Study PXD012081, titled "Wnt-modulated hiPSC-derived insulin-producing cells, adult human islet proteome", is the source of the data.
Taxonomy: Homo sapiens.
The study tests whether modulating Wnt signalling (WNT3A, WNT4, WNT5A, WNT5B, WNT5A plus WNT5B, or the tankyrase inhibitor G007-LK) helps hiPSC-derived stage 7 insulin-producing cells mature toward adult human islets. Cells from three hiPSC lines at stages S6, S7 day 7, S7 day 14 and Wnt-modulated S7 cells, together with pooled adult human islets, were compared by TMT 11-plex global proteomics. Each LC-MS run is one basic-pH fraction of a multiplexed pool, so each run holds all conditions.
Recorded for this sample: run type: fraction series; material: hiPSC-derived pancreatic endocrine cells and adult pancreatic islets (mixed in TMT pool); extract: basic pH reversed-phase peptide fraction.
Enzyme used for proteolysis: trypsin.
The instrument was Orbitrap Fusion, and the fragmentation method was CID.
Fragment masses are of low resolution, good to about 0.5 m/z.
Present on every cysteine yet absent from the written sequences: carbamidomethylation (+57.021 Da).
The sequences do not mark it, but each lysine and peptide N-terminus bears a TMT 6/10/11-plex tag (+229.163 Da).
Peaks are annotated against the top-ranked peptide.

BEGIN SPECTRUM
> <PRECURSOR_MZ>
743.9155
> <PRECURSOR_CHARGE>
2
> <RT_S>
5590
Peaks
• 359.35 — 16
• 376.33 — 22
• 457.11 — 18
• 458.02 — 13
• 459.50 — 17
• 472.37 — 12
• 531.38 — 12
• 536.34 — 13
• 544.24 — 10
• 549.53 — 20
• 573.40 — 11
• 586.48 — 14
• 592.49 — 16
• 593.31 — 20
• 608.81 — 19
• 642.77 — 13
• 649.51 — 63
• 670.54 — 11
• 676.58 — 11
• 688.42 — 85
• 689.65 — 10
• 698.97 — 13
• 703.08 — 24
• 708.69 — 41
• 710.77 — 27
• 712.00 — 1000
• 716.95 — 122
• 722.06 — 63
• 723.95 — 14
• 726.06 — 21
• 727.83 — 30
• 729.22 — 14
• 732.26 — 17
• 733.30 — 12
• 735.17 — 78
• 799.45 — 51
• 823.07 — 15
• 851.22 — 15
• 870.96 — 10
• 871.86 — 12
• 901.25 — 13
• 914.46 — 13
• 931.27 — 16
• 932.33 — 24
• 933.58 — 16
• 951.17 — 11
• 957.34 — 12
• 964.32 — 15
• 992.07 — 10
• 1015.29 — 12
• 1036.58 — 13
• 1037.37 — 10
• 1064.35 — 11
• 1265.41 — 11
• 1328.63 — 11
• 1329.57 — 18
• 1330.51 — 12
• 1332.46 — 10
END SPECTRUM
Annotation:
* 376.33 = y_1 +K
* 799.45 = y_4 +YLM[Oxidation]
* 688.42 = b_4
* 735.17 = prec-H2O^2
Leading candidate: ELTDYLM[Oxidation]K [0.90]
Share of listed intensity explained: 10%; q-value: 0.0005; Observed mass: 1485.816 Da; Order taken from the database: E1-D4, Y5-M7